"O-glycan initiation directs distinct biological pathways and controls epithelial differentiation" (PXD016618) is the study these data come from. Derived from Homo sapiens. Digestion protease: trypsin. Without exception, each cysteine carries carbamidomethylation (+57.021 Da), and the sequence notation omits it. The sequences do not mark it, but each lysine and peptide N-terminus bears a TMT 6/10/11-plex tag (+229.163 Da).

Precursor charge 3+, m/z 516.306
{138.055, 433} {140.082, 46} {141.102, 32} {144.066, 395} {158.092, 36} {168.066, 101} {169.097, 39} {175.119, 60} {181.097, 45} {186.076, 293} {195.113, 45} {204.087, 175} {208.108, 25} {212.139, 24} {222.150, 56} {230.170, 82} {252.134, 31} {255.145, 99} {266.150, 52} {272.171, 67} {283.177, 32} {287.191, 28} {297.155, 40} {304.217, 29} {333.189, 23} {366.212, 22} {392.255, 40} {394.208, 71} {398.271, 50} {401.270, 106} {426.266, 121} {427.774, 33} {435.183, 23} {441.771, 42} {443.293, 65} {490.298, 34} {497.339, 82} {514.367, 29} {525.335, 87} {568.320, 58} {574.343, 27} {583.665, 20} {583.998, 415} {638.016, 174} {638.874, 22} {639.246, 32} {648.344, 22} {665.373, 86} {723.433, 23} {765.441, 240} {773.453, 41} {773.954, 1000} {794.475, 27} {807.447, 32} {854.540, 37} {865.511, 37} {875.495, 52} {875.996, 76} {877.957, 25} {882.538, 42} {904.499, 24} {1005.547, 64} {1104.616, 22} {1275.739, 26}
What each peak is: 175.119 (y1); 272.171 (y2); 568.320 (y5); 665.373 (y6); 333.189 (y6^2); 807.447 (y8); 1005.547 (y10); 1104.616 (y11); 287.191 (b1); 443.293 (b2); 222.150 (b2^2); 882.538 (b7); 441.771 (b7^2); 490.298 (b8^2); 574.343 (b10^2); 1275.739 (b11); 158.092 (y1-NH3); 255.145 (y2-NH3); 648.344 (y6-NH3); 426.266 (b2-NH3); 525.335 (b3-NH3); 723.433 (b5-NH3); 794.475 (b6-NH3); 865.511 (b7-NH3); 514.367 (a3); 854.540 (a7); 773.954 (precursor^2); 266.150 (int APP); 297.155 (int PAQ); 394.208 (int PPAQ); 230.170 (cleaved tag)
Top candidate: GRVPTAAPPAQPR
Match confidence: 0.99
Could also be: none in contention
Calculated monoisotopic mass: 1545.8942 Da
Cleavages seen: 9 of 12
Protein match: Alpha-1,3-mannosyl-glycoprotein 2-beta-N-acetylglucosaminyltransferase (MGAT1, P26572)
Taxon: Homo sapiens
Order not fixed by the main ion series: P4-T5, P9-A10